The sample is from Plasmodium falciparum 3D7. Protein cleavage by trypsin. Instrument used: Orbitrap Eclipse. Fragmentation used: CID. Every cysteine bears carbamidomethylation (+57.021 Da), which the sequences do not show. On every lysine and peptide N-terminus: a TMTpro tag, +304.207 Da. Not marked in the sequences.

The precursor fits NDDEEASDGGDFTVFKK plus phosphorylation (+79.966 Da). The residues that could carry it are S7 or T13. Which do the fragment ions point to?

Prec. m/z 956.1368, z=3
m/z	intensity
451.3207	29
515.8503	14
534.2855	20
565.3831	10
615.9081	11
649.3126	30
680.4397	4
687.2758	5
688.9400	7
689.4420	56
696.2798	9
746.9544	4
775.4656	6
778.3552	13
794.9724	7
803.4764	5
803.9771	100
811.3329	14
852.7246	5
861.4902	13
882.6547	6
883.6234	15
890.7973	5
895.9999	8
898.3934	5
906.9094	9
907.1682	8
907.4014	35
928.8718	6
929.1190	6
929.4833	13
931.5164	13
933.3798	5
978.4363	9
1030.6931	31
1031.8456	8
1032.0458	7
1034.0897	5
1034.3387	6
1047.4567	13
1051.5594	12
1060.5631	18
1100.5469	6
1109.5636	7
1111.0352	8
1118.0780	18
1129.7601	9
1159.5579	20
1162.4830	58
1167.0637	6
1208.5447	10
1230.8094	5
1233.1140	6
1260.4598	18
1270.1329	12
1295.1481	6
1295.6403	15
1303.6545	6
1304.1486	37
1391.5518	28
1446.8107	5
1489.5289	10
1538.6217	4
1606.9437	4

site: S7 | peptide: NDDEEAS(+79.97)DGGDFTVFKK. The observation of y6++ at 689.4420, y9++ at 803.9771 and b8+ at 1260.4598 is consistent with S7 and inconsistent with T13.

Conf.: firm
Assignments: y1+ at 451.3207 | y2+ at 883.6234 | y3+ at 1030.6931 | y3++ at 515.8503 | y4+ at 1129.7601 | y4++ at 565.3831 | y5+ at 1230.8094 | y5++ at 615.9081 | y6++ at 689.4420 | y7++ at 746.9544 | y8++ at 775.4656 | y9+ at 1606.9437 | y9++ at 803.9771 | y10++ at 861.4902 | y15++ at 1167.0637 | b2+ at 534.2855 | b3+ at 649.3126 | b4+ at 778.3552 | b5+ at 907.4014 | b6+ at 978.4363 | b8+ at 1260.4598 | b11+ at 1489.5289 | b16++ at 1208.5447 | y6-H2O++ at 680.4397 | y9-H2O++ at 794.9724 | y11-H3PO4++ at 895.9999 | y12-H3PO4++ at 931.5164 | y14-H3PO4++ at 1060.5631 | y14-H2O++ at 1100.5469 | y15-H3PO4++ at 1118.0780 | b7-H3PO4+ at 1047.4567 | b8-H3PO4+ at 1162.4830 | b11-H3PO4+ at 1391.5518 | b12-H3PO4+ at 1538.6217 | b16-H3PO4++ at 1159.5579